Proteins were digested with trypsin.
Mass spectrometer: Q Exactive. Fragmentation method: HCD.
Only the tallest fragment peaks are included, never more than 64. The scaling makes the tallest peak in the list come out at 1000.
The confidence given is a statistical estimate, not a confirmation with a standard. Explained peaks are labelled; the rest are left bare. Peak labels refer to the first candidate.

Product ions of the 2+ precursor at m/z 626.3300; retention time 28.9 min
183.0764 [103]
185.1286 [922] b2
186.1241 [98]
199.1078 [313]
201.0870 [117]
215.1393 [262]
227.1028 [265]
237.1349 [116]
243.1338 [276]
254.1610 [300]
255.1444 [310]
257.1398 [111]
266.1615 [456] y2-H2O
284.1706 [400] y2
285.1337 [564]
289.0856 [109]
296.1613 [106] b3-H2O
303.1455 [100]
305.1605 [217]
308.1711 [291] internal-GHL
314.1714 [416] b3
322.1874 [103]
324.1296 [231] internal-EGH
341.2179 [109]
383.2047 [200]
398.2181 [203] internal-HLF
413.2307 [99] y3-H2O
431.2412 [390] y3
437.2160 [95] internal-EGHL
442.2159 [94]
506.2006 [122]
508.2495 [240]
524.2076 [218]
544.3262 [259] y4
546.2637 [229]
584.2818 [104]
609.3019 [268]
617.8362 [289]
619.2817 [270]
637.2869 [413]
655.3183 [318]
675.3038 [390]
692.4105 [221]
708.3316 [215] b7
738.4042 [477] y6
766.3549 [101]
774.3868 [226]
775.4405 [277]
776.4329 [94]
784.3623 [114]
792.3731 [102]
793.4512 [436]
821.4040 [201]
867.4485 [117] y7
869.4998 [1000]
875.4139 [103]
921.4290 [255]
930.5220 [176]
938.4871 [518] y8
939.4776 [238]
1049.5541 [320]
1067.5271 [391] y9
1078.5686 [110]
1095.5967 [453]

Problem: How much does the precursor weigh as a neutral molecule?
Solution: With 1.00728 as the proton mass, (m/z − 1.00728) × 2 = 1250.645 Da.

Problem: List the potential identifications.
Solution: ALEAEGHLFHK, probability 0.99
Apparently also in the isolation window: RPEPVLTHFR [z=2] - b2 254.1610; y2 322.1874; b3 383.2047; b6 692.4105; y7 869.4998; b8 930.5220; y9 1095.5967